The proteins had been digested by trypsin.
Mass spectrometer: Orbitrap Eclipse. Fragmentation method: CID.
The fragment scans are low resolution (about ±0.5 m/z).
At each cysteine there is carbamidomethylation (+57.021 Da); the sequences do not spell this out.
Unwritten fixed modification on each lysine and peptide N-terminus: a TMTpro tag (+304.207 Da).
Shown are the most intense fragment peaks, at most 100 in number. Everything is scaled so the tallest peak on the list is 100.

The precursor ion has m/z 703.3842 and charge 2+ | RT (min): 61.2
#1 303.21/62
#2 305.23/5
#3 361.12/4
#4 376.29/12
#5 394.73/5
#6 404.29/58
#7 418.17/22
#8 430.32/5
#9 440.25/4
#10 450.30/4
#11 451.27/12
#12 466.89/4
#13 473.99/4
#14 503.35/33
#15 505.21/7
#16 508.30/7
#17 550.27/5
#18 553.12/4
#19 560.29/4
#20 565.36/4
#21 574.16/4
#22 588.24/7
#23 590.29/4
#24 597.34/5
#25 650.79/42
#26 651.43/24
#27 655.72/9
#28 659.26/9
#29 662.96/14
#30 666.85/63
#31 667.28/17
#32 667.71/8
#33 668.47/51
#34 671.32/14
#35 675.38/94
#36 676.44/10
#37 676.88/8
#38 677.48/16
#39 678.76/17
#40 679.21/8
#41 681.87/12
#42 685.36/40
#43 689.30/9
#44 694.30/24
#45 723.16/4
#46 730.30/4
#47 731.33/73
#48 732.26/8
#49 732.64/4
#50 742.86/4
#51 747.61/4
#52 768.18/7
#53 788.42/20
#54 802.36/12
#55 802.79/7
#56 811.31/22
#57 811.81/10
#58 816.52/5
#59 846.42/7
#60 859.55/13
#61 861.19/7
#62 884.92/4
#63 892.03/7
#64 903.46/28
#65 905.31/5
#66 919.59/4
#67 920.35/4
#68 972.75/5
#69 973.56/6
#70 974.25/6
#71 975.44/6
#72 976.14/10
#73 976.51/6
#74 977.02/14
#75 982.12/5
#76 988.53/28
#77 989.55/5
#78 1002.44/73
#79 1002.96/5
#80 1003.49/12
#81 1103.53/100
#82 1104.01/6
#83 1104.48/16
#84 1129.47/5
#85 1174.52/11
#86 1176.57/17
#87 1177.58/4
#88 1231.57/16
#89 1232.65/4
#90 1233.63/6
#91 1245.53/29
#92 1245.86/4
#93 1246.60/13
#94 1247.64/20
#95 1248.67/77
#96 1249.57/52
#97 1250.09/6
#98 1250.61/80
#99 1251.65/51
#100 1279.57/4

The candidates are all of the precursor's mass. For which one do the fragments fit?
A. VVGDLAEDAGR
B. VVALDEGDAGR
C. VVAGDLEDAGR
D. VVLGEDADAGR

A
b and y ions with a match: 16 for A, 12 for B, 12 for C and 11 for D.

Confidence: 99%
Peak labels: y3 (303.21); a1 (376.29); b1 (404.29); y4 (418.17); b2 (503.35); b3 (560.29); b4 (675.38); b4 M+1 (676.44); precursor-18^2 (694.30); y7 (731.33); y7 M+1 (732.26); b5 (788.42); y8 (846.42); b6 (859.55); y9 (903.46); b7 (988.53); b7 M+1 (989.55); y10 (1002.44); b8 (1103.53); b9 (1174.52); b10 (1231.57); b10 M+1 (1232.65)